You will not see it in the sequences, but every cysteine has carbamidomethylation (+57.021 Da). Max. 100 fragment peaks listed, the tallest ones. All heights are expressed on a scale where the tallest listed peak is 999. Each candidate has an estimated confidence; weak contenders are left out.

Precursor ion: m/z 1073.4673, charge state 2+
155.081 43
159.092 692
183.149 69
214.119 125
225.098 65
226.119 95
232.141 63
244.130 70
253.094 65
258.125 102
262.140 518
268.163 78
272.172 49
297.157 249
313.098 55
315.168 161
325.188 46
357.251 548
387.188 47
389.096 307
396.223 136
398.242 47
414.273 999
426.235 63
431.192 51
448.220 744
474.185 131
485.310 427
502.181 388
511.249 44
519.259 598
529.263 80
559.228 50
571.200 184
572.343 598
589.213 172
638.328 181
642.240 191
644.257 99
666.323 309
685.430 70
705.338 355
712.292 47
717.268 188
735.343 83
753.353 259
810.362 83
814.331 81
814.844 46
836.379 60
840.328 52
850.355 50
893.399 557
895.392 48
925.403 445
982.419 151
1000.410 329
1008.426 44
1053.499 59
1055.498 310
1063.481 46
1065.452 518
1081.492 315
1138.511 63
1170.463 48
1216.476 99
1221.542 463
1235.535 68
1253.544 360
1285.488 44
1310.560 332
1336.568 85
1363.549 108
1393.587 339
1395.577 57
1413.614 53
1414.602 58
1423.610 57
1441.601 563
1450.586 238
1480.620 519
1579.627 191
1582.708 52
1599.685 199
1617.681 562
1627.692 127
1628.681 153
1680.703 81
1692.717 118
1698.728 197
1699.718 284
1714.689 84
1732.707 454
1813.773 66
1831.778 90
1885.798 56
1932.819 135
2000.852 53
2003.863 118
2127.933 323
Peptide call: AAATVDHSGDGVGDGMWAWDK
Match probability: 0.99
Chemical formula: C92H132N26O32S | Calculated mass: 2144.9222 Da | Mass error: -1.0 ppm
Annotation: 159.092 (immonium W), 214.119 (b3), 225.098 (int(HS)), 244.130 (y2-H2O), 253.094 (int(DH)), 258.125 (int(WA)), 262.140 (y2), 297.157 (b4-H2O), 315.168 (b4), 387.188 (int(ATVD)), 396.223 (b5-H2O), 431.192 (y3-NH3), 448.220 (y3), 511.249 (b6-H2O), 519.259 (y4), 529.263 (b6), 559.228 (int(WAWD)), 638.328 (a7), 666.323 (b7), 705.338 (y5), 735.343 (b8-H2O), 753.353 (b8), 836.379 (y6), 893.399 (y7), 925.403 (b10), 982.419 (b11), 1000.410 (b20++), 1008.426 (y8), 1053.499 (a12), 1063.481 (b12-H2O), 1065.452 (y9), 1081.492 (b12), 1138.511 (b13), 1221.542 (y11), 1235.535 (b14-H2O), 1253.544 (b14), 1310.560 (b15), 1336.568 (y12), 1393.587 (y13), 1413.614 (a16), 1441.601 (b16), 1480.620 (y14), 1599.685 (a17), 1617.681 (y15), 1627.692 (b17), 1680.703 (b18-H2O), 1698.728 (b18), 1699.718 (b18 M+1), 1714.689 (y16-H2O), 1732.707 (y16), 1813.773 (y17-H2O), 1831.778 (y17), 1932.819 (y18), 2003.863 (y19)

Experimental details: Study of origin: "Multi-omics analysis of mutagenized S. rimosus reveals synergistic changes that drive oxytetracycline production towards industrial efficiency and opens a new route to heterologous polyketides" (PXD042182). The sample was sourced from Streptomyces rimosus subsp. rimosus. Sample details: material: cells. Proteins were subjected to digestion with trypsin. Note that the instrument was Q Exactive HF. Fragments with a clear isotope pattern were recalculated as singly charged ions.